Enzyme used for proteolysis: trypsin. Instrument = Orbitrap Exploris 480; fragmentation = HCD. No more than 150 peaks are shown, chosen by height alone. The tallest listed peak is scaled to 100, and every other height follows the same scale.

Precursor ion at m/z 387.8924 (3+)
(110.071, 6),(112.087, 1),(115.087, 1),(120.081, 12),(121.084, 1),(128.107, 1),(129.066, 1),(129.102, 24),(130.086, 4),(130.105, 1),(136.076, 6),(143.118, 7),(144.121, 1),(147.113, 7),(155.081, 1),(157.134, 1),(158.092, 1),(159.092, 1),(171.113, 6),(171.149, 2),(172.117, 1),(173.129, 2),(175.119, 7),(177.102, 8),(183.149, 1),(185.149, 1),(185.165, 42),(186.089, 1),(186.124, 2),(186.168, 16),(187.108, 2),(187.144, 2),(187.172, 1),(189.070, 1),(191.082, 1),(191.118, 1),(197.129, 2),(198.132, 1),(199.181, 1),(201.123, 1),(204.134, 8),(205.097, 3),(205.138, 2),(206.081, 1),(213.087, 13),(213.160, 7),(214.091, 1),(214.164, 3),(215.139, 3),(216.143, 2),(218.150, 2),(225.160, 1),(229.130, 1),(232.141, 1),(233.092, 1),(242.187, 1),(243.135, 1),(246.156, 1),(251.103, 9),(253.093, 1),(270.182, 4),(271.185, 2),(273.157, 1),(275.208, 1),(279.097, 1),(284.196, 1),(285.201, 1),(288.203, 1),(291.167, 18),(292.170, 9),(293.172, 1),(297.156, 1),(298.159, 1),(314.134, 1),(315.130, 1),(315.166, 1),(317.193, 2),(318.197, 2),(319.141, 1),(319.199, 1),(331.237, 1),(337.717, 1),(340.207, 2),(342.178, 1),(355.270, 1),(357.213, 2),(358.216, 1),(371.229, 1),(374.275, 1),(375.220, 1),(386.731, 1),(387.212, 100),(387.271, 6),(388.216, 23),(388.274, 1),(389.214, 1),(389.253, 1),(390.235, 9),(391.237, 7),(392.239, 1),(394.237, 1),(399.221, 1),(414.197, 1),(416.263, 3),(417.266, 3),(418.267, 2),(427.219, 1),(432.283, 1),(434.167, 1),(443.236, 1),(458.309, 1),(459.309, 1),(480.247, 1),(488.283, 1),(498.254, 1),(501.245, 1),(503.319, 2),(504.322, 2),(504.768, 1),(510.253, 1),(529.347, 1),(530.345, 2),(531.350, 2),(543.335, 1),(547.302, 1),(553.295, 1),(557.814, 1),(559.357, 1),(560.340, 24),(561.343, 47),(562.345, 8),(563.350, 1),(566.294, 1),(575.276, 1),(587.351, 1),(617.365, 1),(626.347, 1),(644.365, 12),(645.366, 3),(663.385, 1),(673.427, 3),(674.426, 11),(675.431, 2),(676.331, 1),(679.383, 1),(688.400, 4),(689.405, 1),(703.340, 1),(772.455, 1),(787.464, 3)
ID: GFAVVANEVKK 90%
Monoisotopic mass: 1160.6554 Da | Intensity explained: 12% | Backbone bonds with an ion: 8 of 10
Annotation: 120.081 immonium F | 121.084 immonium F isotope | 129.102 y1-H2O | 130.086 y1-NH3 | 130.105 y1-H2O isotope | 147.113 y1 | 177.102 a2 | 205.097 b2 | 275.208 y2 | 374.275 y3 | 394.237 y7++ | 503.319 y4 | 617.365 y5 | 688.400 y6 | 689.405 y6 isotope | 787.464 y7